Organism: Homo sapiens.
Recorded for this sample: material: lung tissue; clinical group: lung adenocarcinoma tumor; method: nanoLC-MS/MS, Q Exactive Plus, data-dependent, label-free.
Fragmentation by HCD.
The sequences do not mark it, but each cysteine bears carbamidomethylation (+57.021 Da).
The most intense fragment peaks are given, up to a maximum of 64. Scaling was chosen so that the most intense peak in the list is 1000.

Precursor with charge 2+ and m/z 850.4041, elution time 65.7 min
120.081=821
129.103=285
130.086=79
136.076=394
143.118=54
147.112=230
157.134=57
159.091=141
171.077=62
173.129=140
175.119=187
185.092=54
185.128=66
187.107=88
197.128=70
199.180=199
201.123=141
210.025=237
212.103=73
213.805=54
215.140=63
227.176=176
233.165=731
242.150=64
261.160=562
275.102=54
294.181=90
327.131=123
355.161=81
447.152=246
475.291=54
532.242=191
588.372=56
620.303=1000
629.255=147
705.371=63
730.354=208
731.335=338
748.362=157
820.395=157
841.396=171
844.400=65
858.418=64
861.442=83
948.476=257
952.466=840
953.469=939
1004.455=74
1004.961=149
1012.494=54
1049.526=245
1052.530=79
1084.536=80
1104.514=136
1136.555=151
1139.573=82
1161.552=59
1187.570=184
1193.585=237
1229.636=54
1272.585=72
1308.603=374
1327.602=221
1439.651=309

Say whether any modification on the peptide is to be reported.
No, nothing to report.

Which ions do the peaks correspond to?
| m/z | ion |
|---|---|
| 147.11 | y1 +K |
| 294.18 | y2 +F |
| 620.30 | y5 +PND |
| 748.36 | y6 +Q |
| 861.44 | y7 +I |
| 948.48 | y8 +S |
| 1049.53 | y9 +T |
| 1136.56 | y10 +S |
| 1193.59 | y11 +G |
| 1308.60 | y12 +D |
| 1439.65 | y13 +M |
| 261.16 | b2 +FL |
| 129.10 | y1-H2O |
| 130.09 | y1-NH3 |
| 730.35 | y6-H2O |
| 731.34 | y6-NH3 |
| 233.17 | a2 |
| 841.40 | prec-H2O^2 |
| 173.13 | SI-CO internal |
| 201.12 | SI internal |
| 212.10 | PN internal |
| 242.15 | IQ internal |
| 327.13 | PND internal |
| 120.08 | immonium F |

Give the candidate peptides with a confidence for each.
FLMDGSTSIQPNDFK
Estimated confidence: 0.99
Next best: none

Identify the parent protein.
Collagen alpha-6(VI) chain (COL6A6, A6NMZ7), residues 1003 to 1017.

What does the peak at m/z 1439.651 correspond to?
The ion at m/z 1439.651 is y13, corresponding to the last 13 residues (MDGSTSIQPNDFK), charge 1+.

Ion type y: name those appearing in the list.
y1, y2, y5, y6, y7, y8, y9, y10, y11, y12 and y13.